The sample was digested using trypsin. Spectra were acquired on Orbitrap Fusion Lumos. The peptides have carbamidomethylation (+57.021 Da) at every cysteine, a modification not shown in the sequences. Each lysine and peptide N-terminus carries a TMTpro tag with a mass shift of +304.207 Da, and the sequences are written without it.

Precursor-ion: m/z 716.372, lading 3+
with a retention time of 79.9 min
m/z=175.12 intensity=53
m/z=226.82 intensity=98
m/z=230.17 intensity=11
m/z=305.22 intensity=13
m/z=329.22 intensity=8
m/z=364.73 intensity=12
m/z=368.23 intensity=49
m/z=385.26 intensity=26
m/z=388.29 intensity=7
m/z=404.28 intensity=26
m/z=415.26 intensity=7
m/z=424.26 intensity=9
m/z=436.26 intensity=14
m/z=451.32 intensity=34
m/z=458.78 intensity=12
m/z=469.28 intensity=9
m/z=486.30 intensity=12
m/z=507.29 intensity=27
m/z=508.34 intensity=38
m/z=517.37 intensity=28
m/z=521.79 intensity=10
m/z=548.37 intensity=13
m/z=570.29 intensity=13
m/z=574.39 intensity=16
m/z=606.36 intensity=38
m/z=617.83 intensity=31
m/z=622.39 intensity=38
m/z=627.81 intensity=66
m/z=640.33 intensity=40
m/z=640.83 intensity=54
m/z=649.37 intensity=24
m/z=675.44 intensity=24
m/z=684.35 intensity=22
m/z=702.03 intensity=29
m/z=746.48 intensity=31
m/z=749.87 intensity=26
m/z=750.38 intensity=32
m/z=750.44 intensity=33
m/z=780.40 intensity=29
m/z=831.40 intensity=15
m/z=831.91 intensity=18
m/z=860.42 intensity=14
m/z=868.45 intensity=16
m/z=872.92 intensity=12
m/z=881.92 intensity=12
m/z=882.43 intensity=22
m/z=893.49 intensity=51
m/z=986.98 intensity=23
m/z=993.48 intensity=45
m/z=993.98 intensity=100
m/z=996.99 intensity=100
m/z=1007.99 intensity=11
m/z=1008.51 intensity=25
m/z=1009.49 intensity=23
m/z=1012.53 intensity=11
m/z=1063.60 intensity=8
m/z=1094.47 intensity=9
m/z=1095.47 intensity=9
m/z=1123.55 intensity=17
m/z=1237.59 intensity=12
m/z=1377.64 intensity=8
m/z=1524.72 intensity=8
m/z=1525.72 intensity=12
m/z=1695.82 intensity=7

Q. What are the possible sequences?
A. MAVFDRDDIMYTPLR
Conf.: 0.99

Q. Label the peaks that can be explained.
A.
175.12,y1
385.26,y3
486.30,y4
649.37,y5
780.40,y6
893.49,y7
1008.51,y8
1123.55,y9
640.33,y10++
436.26,b1
507.29,b2
606.36,b3
868.45,b5
570.29,b7++
627.81,b8++
684.35,b9++
749.87,b10++
831.40,b11++
881.92,b12++
368.23,y3-NH3
469.28,y4-NH3
1377.64,y11-NH3
1524.72,y12-NH3
1237.59,b8-NH3
872.92,b12-H2O++
305.22,tag ion
640.83,y10++ iso1
750.38,b10++ iso1
831.91,b11++ iso1
882.43,b12++ iso1
1525.72,y12-NH3 iso1

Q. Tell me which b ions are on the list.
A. b1, b2, b3, b5, b7, b8, b9, b10, b11 and b12.

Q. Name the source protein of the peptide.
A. Uncharacterized protein (Bd2534, Q6MK76), residues 149 to 163.